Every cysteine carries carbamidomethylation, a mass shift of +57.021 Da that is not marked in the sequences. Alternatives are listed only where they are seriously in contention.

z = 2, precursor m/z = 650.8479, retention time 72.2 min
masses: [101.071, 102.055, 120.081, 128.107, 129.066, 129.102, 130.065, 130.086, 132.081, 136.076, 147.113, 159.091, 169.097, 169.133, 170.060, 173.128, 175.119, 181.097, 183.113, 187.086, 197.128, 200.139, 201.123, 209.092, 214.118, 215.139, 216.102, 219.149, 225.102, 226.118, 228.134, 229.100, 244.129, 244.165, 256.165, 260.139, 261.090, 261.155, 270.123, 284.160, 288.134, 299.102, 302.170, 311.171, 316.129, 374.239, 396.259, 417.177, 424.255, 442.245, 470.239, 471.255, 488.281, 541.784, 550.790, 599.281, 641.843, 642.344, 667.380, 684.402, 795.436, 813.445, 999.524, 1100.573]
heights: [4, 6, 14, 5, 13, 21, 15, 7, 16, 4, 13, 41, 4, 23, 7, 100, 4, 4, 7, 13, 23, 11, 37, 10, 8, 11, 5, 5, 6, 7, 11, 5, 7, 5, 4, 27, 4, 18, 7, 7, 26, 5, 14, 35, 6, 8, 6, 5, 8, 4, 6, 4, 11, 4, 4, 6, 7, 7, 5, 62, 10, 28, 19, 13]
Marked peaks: y(1) +K at 147.113, y(2) +N at 261.155, y(3) +L at 374.239, y(4) +N at 488.281, y(6) +PV at 684.402, y(7) +E at 813.445, y(8) +W at 999.524, y(9) +T at 1100.573, y(9)++ at 550.790, b(2) +SL at 201.123, b(3) +T at 302.170, y(1)-H2O at 129.102, y(1)-NH3 at 130.086, y(2)-NH3 at 244.129, y(4)-NH3 at 471.255, y(6)-NH3 at 667.380, y(7)-H2O at 795.436, y(9)-H2O++ at 541.784, b(2)-H2O at 183.113, b(3)-H2O at 284.160, b(4)-H2O at 470.239, b(5)-H2O at 599.281, a(2) at 173.128, p-H2O++ at 641.843, internal PV-CO at 169.133, internal PV at 197.128, internal NL-CO at 200.139, internal VN at 214.118, internal LT at 215.139, internal NL at 228.134, internal TW-CO at 260.139, internal TW-H2O at 270.123, internal TW at 288.134, internal PVN at 311.171, internal WE at 316.129, internal TWE at 417.177, internal PVNL at 424.255, imm. E at 102.055, imm. W at 159.091, p-H2O++ 13C at 642.344
Candidate peptides:
1. SLTWEPVNLNK (99%)
PTMs: none
Formula: C59H93N15O18
Theoretical neutral mass: 1299.6823 Da
Error: -0.8 ppm
Share of listed intensity explained: 80%
Bond coverage: 8 of 10
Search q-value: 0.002
Taxon: Brugia malayi
Specificity: one end was not made by the enzyme
Residues whose order the peaks leave open: S1-L2, P6-V7

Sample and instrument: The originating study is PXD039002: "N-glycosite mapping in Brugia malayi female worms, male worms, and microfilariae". The sample analysed here came from Brugia malayi. Recorded for this sample: material: microfilariae; time: microfilariae; treatment: PNGase F deglycosylation in 18O water; extract: total tryptic peptides (no enrichment). Protease for the digest: trypsin. Run on Q Exactive, fragmented with HCD.